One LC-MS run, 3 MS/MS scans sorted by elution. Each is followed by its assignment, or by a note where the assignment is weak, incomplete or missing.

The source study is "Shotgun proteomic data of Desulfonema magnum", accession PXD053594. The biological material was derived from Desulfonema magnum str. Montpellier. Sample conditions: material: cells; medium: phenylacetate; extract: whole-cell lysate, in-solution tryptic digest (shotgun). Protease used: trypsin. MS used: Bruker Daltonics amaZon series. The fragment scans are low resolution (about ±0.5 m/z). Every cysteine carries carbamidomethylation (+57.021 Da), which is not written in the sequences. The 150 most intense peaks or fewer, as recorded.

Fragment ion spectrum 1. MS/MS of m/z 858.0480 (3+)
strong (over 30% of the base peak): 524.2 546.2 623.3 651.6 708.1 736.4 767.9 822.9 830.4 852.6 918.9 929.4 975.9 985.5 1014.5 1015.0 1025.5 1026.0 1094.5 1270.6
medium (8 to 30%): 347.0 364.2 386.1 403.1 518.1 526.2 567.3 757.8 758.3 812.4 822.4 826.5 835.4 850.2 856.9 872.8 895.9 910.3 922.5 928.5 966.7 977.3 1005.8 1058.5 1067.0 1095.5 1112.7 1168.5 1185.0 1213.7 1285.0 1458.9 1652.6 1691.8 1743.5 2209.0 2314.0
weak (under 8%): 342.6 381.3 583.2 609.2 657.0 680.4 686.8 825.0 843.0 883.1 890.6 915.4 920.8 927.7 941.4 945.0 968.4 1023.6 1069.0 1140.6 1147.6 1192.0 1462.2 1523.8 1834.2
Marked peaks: none made
ID: no peptide assigned

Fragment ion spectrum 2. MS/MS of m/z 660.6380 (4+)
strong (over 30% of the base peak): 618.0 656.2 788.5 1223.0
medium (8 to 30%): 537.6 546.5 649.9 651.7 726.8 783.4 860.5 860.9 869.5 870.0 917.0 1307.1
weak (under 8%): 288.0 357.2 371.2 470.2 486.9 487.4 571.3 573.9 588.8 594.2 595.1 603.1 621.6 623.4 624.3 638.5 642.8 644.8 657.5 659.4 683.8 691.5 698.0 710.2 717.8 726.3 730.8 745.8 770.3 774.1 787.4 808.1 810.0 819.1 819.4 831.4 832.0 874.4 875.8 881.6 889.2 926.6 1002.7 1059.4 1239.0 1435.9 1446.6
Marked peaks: y(6) at 691.5 | y(7) +P at 788.5 | y(9) +TI at 1002.7 | y(10)^2 +A at 537.6 | y(13)^2 +AHI at 698.0 | y(15)^2 +LG at 783.4 | b(12)^2 at 623.4 | b(16)^2 at 819.4 | b(17)^2 +T at 870.0 | b(18)^2 +I at 926.6 | b(18)^3 at 618.0 | b(7)-NH3 at 787.4 | b(8)-NH3 at 874.4 | b(17)-H2O^2 at 860.9 | b(13)-H2O^2 or y(19)-H2O^3 at 649.9 | y(14)^2 or y(21)^3 at 726.8 | precursor-H2O^4 at 656.2
ID: N(deam)PLHVLESAILGAHIATIPFNVLAK
Conf.: likely
Other candidates: NPLHVLESAILGAHIATIPFNVLAK selected as M+1 - unlikely
Either deamidation, or the instrument picked a heavier isotope.
Organism: Desulfonema magnum

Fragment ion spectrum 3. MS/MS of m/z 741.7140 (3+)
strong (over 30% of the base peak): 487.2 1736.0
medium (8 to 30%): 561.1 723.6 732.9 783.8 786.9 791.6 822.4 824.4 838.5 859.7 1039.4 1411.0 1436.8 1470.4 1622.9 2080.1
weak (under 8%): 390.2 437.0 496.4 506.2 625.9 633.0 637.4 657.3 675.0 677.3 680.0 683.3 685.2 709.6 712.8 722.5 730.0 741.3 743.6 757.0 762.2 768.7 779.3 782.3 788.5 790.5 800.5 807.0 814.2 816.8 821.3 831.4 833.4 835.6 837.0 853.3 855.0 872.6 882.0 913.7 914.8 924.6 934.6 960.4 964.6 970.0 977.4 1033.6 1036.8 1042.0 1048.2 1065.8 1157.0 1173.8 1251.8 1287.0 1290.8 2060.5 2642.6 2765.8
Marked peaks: y(3) +NEK at 390.2 | y(4) +P at 487.2 | y(6) +GI at 657.3 | y(18) at 2080.1 | b(9) at 1033.6 | b(11) +FA at 1251.8 | b(14)^2 +NEA at 783.8 | b(15) +G at 1622.9 | b(16) +I at 1736.0 | b(16)-H2O^2 at 859.7
ID: AALCVELLYFANEAGIPNEK selected as M+1
Conf.: possible
Other candidates: AALCVELLYFAN(deam)EAGIPNEK - unlikely
Either deamidation, or the instrument picked a heavier isotope.
Organism: Desulfonema magnum